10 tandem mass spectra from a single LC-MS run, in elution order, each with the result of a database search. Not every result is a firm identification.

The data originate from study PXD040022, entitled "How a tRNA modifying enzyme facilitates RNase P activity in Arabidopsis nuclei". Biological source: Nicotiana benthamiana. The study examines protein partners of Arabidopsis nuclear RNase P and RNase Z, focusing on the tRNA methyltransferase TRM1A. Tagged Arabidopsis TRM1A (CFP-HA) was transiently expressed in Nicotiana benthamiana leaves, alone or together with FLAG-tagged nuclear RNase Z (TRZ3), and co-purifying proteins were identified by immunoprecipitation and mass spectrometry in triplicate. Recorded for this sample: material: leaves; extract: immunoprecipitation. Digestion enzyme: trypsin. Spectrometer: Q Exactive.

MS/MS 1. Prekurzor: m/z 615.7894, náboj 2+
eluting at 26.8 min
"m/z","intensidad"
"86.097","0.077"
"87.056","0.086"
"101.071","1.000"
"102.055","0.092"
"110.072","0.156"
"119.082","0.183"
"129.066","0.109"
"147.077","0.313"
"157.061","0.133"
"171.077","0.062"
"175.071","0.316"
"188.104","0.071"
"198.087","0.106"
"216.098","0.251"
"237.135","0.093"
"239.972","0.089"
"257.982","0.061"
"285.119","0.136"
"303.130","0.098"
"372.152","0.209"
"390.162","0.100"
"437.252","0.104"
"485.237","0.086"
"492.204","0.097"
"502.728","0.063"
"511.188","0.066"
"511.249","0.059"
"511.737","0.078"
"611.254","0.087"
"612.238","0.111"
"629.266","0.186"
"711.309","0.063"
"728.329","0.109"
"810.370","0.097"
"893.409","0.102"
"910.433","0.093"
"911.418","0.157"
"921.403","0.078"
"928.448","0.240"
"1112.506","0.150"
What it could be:
- SSQSLVHSNGNT [99%]
Mass error: +0.5 ppm
Bonds covered: 6 of 11
Precursor neutral mass: 1229.564 Da
Order not shown by the fragments: S8-T12
Ions assigned: 101.071 (Q immonium); 175.071 (b_2); 147.077 (a_2); 216.098 (y_2-H2O); 928.448 (y_9); 372.152 (b_4-H2O); 629.266 (y_6); 911.418 (y_9-NH3); 110.072 (H immonium); 285.119 (b_3-H2O); 157.061 (b_2-H2O); 612.238 (y_6-NH3); 728.329 (y_7); 437.252 (int SLVH); 390.162 (b_4); 303.130 (b_3); 492.204 (y_5); 237.135 (int VH); 910.433 (y_9-H2O); 102.055 (y_1-H2O); 611.254 (y_6-H2O); 485.237 (b_5-H2O); 87.056 (N immonium); 86.097 (L/I immonium); 711.309 (y_7-NH3)

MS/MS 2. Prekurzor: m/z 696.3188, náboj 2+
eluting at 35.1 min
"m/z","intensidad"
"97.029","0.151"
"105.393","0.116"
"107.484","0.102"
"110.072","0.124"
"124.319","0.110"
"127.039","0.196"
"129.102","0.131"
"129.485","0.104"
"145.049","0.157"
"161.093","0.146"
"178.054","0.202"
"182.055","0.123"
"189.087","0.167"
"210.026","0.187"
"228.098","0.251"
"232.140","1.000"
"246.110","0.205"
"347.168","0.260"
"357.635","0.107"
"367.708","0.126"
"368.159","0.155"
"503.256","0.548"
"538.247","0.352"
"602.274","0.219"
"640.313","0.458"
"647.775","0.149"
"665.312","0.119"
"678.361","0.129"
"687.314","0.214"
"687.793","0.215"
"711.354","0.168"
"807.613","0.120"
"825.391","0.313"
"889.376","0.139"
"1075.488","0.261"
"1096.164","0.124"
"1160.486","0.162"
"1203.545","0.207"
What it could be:
- STGASYNAHGVN[Deamidated]GR [99%]
Mass error: +0.4 ppm
Bonds covered: 9 of 13
Precursor neutral mass: 1390.623 Da
Order not shown by the fragments: S1-T2, S5-Y6, G10-V11, G13-R14
Ions assigned: 232.140 (y_2); 503.256 (y_5); 640.313 (y_6); 538.247 (y_10 2+); 825.391 (y_8); 1075.488 (y_10); 347.168 (y_3); 228.098 (b_3-H2O); 602.274 (y_12 2+); 687.793 (p-NH3 2+); 687.314 (p-H2O 2+); 1203.545 (y_12); 246.110 (b_3); 711.354 (y_7); 189.087 (b_2); 1160.486 (b_12); 161.093 (a_2); 889.376 (b_9); 110.072 (H immonium)

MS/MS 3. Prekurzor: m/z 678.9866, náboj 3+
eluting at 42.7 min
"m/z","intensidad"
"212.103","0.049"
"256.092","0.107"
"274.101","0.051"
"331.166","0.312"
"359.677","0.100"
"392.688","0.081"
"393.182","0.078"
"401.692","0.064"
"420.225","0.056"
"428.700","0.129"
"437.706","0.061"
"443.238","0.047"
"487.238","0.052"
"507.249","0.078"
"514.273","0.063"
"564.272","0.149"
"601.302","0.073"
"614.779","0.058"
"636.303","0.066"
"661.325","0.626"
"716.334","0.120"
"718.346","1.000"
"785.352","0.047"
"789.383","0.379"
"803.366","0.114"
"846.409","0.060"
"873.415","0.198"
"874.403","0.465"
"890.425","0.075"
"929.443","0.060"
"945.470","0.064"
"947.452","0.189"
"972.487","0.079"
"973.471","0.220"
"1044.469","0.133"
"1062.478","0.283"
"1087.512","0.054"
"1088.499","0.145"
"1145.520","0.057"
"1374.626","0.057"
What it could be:
- RVDTN[Deamidated]EKDWTQWNWR [40%]
- something else [60%]
Precursor neutral mass: 2033.938 Da
Ions assigned: 661.325 (y_4); 789.383 (y_5); 331.166 (y_4 2+); 873.415 (y_6-NH3); 564.272 (b_9-H2O 2+); 716.334 (b_6); 890.425 (y_6); 614.779 (b_10-H2O 2+); 1374.626 (b_11); 1145.520 (b_9)

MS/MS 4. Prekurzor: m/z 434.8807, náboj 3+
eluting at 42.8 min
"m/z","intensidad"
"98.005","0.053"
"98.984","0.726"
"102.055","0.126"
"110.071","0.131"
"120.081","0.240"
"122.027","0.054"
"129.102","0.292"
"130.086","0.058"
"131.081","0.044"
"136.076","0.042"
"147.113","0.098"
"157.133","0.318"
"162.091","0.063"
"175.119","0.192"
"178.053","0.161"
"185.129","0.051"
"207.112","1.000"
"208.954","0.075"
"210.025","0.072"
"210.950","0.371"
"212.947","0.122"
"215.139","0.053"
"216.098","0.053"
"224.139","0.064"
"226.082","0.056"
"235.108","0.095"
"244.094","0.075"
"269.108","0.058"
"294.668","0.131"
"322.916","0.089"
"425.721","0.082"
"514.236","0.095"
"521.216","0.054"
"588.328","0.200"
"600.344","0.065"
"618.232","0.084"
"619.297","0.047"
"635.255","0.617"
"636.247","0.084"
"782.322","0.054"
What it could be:
- ALNENGDPMGRK as its M+1 isotope [60%]
- something else [40%]
Precursor neutral mass: 1301.620 Da (M+1 peak)
Ions assigned: 157.133 (a_2); 129.102 (y_1-H2O); 588.328 (y_5); 294.668 (y_5 2+); 102.055 (E immonium); 147.113 (y_1); 130.086 (y_1-NH3); 185.129 (b_2)

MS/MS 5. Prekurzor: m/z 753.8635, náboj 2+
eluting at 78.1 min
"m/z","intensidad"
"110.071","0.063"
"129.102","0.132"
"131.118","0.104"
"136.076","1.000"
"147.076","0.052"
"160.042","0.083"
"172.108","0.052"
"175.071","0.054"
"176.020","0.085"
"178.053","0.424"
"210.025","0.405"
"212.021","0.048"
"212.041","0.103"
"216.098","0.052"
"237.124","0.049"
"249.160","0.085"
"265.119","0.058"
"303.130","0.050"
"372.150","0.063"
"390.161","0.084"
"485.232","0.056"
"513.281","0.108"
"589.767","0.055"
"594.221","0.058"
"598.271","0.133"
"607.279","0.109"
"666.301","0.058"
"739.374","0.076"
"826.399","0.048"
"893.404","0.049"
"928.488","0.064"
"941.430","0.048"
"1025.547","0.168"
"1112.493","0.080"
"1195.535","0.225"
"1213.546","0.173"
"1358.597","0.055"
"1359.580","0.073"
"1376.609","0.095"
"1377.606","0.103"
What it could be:
- SSQSLVHSNGNTYL [70%]
- something else [30%]
Precursor neutral mass: 1505.712 Da
Ions assigned: 136.076 (Y immonium); 1195.535 (b_12-NH3); 598.271 (b_12-NH3 2+); 390.161 (b_4); 739.374 (b_7); 110.071 (H immonium); 372.150 (b_4-H2O); 265.119 (int TY); 485.232 (b_5-H2O); 1358.597 (b_13-NH3); 175.071 (b_2); 147.076 (a_2); 216.098 (int SQ); 303.130 (b_3); 237.124 (int TY-CO); 826.399 (b_8)

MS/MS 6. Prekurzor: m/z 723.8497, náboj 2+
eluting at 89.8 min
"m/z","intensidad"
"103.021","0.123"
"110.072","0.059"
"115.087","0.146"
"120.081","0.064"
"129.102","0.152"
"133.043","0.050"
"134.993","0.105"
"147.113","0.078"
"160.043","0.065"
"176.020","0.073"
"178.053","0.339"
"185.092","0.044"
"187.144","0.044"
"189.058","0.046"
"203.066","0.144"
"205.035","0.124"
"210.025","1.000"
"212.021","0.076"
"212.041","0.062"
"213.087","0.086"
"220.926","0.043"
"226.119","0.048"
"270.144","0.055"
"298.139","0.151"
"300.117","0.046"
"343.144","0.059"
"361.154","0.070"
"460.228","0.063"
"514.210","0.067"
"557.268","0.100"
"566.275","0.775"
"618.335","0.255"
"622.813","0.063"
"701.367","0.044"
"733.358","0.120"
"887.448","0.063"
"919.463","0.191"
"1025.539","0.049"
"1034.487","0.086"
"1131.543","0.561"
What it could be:
- DSLPDSVDWREK [99%]
Mass error: +4.3 ppm
Bonds covered: 7 of 11
Precursor neutral mass: 1445.685 Da
Order not shown by the fragments: D1-S2, S6-V7, W9-E11
Ions assigned: 566.275 (y_9 2+); 1131.543 (y_9); 618.335 (y_4); 919.463 (y_7); 129.102 (y_1-H2O); 298.139 (b_3-H2O); 203.066 (b_2); 733.358 (y_5); 557.268 (y_9-H2O 2+); 1034.487 (y_8); 213.087 (int PD); 147.113 (y_1); 514.210 (int PDSVD); 622.813 (y_10 2+); 300.117 (int PDS); 185.092 (int PD-CO)

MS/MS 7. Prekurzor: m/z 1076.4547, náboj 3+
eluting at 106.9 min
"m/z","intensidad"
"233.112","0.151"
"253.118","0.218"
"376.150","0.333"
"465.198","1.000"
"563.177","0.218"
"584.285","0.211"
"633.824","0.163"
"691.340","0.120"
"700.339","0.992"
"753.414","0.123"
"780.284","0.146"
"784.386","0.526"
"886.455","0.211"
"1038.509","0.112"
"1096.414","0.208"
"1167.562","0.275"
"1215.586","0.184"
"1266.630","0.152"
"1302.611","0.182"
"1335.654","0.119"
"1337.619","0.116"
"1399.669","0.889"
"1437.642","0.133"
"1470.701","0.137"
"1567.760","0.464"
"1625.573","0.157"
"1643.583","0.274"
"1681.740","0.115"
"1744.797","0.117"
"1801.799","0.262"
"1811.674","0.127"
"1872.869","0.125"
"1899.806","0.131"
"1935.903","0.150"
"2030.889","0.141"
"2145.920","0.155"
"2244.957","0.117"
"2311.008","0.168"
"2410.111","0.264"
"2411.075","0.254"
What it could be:
- MYQGAGGDMGGAM[Oxidation]DDDAPAPSGGSGAGPKIEEVD as its M+1 isotope [85%]
- something else [15%]
Bonds covered: 9 of 33
Precursor neutral mass: 3226.342 Da (M+1 peak)
Order not shown by the fragments: M1-D8, M9-A12, M13-A17, G22-A26, G27-E32, V33-D34
Ions assigned: 700.339 (y_15 2+); 1399.669 (y_15); 784.386 (y_17 2+); 1567.760 (y_17); 886.455 (y_8); 1096.414 (b_12); 1215.586 (y_13); 1302.611 (y_14); 233.112 (y_2); 780.284 (b_8); 1470.701 (y_16); 691.340 (y_15-H2O 2+)

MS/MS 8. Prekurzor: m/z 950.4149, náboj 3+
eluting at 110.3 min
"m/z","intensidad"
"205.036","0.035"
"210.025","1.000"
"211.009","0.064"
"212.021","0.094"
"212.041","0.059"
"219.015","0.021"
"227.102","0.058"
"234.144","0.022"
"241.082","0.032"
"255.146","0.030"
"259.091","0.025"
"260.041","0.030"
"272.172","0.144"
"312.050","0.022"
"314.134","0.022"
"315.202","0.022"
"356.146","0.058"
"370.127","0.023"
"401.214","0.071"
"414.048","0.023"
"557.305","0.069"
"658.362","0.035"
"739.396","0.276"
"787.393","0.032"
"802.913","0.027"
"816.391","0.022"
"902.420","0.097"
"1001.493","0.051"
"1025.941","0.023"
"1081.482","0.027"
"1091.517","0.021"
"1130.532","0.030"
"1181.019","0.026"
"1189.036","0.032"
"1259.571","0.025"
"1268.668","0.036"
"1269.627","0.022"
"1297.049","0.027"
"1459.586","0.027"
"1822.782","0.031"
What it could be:
- SDVSPSTAAAEADEEEEEVDETGVEPR as its M+1 isotope [90%]
Bonds covered: 8 of 26
Precursor neutral mass: 2848.223 Da (M+1 peak)
Order not shown by the fragments: S1-E16, E21-T22, G23-V24, P26-R27
Ions assigned: 272.172 (y_2); 902.420 (y_8); 401.214 (y_3); 557.305 (y_5); 1001.493 (y_9); 787.393 (y_7); 1130.532 (y_10); 255.146 (y_2-NH3); 1259.571 (y_11)

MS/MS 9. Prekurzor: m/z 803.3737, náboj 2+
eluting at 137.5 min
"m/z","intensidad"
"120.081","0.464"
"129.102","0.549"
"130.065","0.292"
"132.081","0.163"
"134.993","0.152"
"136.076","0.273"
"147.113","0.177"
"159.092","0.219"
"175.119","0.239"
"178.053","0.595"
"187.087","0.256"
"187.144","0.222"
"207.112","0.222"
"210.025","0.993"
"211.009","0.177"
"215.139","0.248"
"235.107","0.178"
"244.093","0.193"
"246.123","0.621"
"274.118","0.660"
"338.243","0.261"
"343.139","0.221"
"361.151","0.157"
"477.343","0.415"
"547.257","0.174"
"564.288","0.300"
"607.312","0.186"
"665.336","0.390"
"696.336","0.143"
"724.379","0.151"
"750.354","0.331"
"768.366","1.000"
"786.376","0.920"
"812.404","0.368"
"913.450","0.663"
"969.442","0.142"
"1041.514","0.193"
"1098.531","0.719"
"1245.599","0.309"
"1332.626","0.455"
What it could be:
- SWSFGQTFTGGQFR [99%]
Mass error: -2.7 ppm
Bonds covered: 9 of 13
Precursor neutral mass: 1604.733 Da
Order not shown by the fragments: S1-W2, G10-F13
Ions assigned: 1098.531 (y_10); 913.450 (y_8); 274.118 (b_2); 246.123 (a_2); 120.081 (F immonium); 1332.626 (y_12); 665.336 (y_6); 812.404 (y_7); 1245.599 (y_11); 564.288 (y_5); 175.119 (y_1); 207.112 (int SF-CO); 343.139 (b_3-H2O); 159.092 (W immonium); 1041.514 (y_9); 235.107 (int SF); 547.257 (y_5-NH3); 361.151 (b_3)

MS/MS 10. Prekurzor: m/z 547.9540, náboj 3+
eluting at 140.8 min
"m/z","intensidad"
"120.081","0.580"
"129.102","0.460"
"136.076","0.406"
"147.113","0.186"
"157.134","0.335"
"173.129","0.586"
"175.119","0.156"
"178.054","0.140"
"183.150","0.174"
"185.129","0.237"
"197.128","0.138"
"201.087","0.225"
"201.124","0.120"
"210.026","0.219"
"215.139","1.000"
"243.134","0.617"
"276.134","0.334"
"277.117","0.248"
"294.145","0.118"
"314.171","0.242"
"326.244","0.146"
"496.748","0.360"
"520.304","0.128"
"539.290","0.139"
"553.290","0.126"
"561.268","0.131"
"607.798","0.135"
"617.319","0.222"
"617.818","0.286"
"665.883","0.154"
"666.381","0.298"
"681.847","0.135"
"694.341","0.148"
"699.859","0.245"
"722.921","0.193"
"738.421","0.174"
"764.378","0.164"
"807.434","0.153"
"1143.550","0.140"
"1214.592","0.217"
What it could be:
- IEALADAAREHGLQF as its M+1 isotope [99%]
Bonds covered: 7 of 14
Precursor neutral mass: 1640.840 Da (M+1 peak)
Order not shown by the fragments: D6-G12, Q14-F15
Ions assigned: 215.139 (a_2); 243.134 (b_2); 120.081 (F immonium); 276.134 (y_2-H2O); 617.818 (b_12 2+); 277.117 (y_2-NH3); 699.859 (y_13 2+); 314.171 (b_3); 1214.592 (y_11); 764.378 (y_14 2+); 1143.550 (y_10); 607.798 (y_11 2+); 294.145 (y_2)